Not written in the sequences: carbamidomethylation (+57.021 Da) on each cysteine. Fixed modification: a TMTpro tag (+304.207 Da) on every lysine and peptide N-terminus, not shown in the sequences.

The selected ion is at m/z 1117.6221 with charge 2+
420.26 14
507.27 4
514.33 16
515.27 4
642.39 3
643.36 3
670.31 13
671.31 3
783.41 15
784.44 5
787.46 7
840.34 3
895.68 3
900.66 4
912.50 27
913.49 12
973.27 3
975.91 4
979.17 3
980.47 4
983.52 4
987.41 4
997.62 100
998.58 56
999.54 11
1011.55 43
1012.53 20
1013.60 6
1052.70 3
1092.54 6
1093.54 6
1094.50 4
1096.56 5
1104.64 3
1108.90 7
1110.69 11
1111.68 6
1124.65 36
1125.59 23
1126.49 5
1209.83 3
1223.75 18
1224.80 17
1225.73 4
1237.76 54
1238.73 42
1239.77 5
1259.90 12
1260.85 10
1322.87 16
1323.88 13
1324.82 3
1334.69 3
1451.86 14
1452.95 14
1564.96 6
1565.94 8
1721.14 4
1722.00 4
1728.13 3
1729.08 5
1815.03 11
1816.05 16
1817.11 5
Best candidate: DSYIEVLLPLGSEPELR - secure, 99%
PTMs: only the fixed ones | Elemental formula: C95[13C]7H165N21[15N]2O32 | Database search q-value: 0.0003 | Protein's organism: Homo sapiens
What each peak is:
420.26 14 b1
507.27 4 b2
514.33 16 y4
515.27 4 y4+i
642.39 3 a3
643.36 3 y5
670.31 13 b3
671.31 3 b3+i
783.41 15 b4
784.44 5 b4+i
787.46 7 y7
840.34 3 n/a
895.68 3 n/a
900.66 4 y8
912.50 27 b5
913.49 12 b5+i
973.27 3 n/a
975.91 4 n/a
979.17 3 n/a
980.47 4 y9-NH3
983.52 4 a6
987.41 4 n/a
997.62 100 y9
998.58 56 y9+i
999.54 11 n/a
1011.55 43 b6
1012.53 20 b6+i
1013.60 6 n/a
1052.70 3 n/a
1092.54 6 n/a
1093.54 6 n/a
1094.50 4 n/a
1096.56 5 a7
1104.64 3 n/a
1108.90 7 n/a
1110.69 11 y10
1111.68 6 y10+i
1124.65 36 b7
1125.59 23 b7+i
1126.49 5 n/a
1209.83 3 a8
1223.75 18 y11
1224.80 17 y11+i
1225.73 4 n/a
1237.76 54 b8
1238.73 42 b8+i
1239.77 5 n/a
1259.90 12 n/a
1260.85 10 n/a
1322.87 16 y12
1323.88 13 y12+i
1324.82 3 n/a
1334.69 3 b9
1451.86 14 y13
1452.95 14 y13+i
1564.96 6 y14
1565.94 8 n/a
1721.14 4 n/a
1722.00 4 n/a
1728.13 3 y15
1729.08 5 n/a
1815.03 11 y16
1816.05 16 n/a
1817.11 5 n/a

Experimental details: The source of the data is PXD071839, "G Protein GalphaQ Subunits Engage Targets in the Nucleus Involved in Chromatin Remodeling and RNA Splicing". The sample material stems from Homo sapiens. Proteins were cut into peptides with trypsin. Data were collected with CID fragmentation on Orbitrap Fusion. Low-resolution MS/MS; allow 0.5 m/z on fragment masses.